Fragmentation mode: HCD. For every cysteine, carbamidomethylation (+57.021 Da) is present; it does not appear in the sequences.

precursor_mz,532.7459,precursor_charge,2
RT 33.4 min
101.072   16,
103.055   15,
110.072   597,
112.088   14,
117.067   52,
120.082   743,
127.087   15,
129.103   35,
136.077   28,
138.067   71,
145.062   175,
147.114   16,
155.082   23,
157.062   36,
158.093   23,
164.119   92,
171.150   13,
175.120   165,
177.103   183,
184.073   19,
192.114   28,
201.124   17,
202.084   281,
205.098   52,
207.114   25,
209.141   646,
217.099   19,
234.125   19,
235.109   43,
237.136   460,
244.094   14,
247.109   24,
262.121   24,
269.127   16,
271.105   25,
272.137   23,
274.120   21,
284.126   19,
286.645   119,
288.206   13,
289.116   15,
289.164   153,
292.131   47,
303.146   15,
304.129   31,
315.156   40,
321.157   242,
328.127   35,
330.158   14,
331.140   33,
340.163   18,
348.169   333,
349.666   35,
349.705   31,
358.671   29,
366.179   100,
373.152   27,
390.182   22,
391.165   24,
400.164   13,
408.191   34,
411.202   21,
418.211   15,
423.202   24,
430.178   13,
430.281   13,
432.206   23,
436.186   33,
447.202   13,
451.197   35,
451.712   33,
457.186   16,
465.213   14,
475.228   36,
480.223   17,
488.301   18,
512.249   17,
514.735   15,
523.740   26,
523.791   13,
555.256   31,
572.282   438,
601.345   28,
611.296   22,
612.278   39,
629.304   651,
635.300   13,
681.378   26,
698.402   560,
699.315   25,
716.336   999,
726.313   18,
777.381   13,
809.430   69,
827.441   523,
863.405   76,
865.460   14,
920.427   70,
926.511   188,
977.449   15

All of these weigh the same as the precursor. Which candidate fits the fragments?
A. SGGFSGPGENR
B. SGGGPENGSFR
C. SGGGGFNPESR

A = SGGFSGPGENR. A count of matched b and y ions gives 17 for A, 7 for B and 7 for C.

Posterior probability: 0.99
Peak annotations: {"112.09": "imm. R-NH3", "117.07": "a2", "120.08": "imm. F", "127.09": "int. GP-CO", "145.06": "b2", "155.08": "int. GP", "158.09": "y1-NH3", "175.12": "y1", "177.10": "int. GF-CO", "184.07": "b3-H2O", "202.08": "b3", "205.10": "int. GF", "207.11": "int. FS-CO", "217.10": "int. FS-H2O", "235.11": "int. FS", "244.09": "int. EN", "262.12": "int. GGF", "272.14": "y2-NH3", "274.12": "int. GFS-H2O", "284.13": "int. PGE", "286.65": "y5(2+)", "289.16": "y2", "292.13": "int. GFS", "315.16": "y6(2+)", "331.14": "b4-H2O", "349.67": "y7-H2O(2+)", "358.67": "y7(2+)", "408.19": "a5", "418.21": "y3", "423.20": "y8-H2O(2+)", "432.21": "y8(2+)", "436.19": "b5", "451.71": "y9-H2O(2+)", "475.23": "y4", "480.22": "y10-H2O(2+)", "523.74": "prec-H2O(2+)", "555.26": "y5-NH3", "572.28": "y5", "611.30": "y6-H2O", "612.28": "y6-NH3", "629.30": "y6", "699.32": "y7-NH3", "716.34": "y7", "863.41": "y8", "920.43": "y9", "977.45": "y10"}